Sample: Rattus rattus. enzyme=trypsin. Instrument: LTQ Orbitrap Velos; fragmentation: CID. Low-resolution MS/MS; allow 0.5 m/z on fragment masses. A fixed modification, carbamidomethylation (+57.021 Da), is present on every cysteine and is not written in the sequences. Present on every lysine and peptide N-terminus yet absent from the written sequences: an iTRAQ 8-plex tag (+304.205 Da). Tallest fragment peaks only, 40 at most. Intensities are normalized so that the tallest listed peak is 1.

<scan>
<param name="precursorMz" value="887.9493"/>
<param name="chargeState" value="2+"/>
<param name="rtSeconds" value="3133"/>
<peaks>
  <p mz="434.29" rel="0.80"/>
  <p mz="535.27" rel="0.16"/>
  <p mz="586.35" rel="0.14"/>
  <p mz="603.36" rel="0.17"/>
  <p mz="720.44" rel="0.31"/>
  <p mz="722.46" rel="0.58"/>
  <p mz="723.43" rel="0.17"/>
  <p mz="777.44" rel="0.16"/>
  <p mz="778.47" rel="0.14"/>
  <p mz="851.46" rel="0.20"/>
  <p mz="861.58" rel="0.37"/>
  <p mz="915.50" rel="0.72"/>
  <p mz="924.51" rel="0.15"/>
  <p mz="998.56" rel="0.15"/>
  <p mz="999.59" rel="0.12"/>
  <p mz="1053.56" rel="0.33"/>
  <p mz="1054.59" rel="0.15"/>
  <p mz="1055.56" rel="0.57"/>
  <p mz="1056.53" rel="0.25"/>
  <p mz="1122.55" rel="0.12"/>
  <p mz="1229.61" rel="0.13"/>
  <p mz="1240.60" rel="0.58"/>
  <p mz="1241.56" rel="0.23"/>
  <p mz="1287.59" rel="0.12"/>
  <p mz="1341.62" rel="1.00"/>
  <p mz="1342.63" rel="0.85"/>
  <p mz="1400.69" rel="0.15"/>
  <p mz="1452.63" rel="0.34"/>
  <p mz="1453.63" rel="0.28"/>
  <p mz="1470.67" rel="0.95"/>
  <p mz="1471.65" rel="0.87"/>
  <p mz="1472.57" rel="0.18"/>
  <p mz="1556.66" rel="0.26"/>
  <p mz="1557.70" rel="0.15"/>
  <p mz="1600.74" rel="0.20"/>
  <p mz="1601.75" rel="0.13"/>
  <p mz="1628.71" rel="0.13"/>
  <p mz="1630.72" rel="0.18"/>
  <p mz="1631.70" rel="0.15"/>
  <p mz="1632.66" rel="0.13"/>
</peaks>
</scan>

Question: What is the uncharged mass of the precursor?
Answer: That works out to 1773.884 Da: (m/z − 1.00728) × 2.

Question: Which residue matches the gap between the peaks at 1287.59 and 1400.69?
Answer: Observed difference: 113.10. Matching residue: leucine or isoleucine (L/I). Residue mass: 113.08.

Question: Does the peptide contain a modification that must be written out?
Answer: Nope.

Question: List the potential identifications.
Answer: ETGQGFESFLAER, probability 99%

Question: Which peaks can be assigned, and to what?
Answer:
| m/z | ion |
|---|---|
| 722.46 | y6 |
| 851.46 | y7 |
| 998.56 | y8 |
| 1055.56 | y9 |
| 1240.60 | y11 |
| 1341.62 | y12 |
| 434.29 | b1 |
| 535.27 | b2 |
| 720.44 | b4 |
| 777.44 | b5 |
| 924.51 | b6 |
| 1053.56 | b7 |
| 1287.59 | b9 |
| 1400.69 | b10 |
| 1600.74 | b12 |
| 1122.55 | b8-H2O |
| 723.43 | y6 13C |
| 999.59 | y8 13C |
| 1054.59 | b7 13C |
| 1056.53 | y9 13C |
| 1241.56 | y11 13C |
| 1342.63 | y12 13C |
| 1601.75 | b12 13C |

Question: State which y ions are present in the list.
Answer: y6, y7, y8, y9, y11 and y12.

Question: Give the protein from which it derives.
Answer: RNA helicase (Mov10, A6K3P8, Rattus norvegicus), residues 12 to 24.

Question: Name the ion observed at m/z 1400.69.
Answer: m/z 1400.69 is due to b10, that is, the first 10 residues (ETGQGFESFL), charge 1+.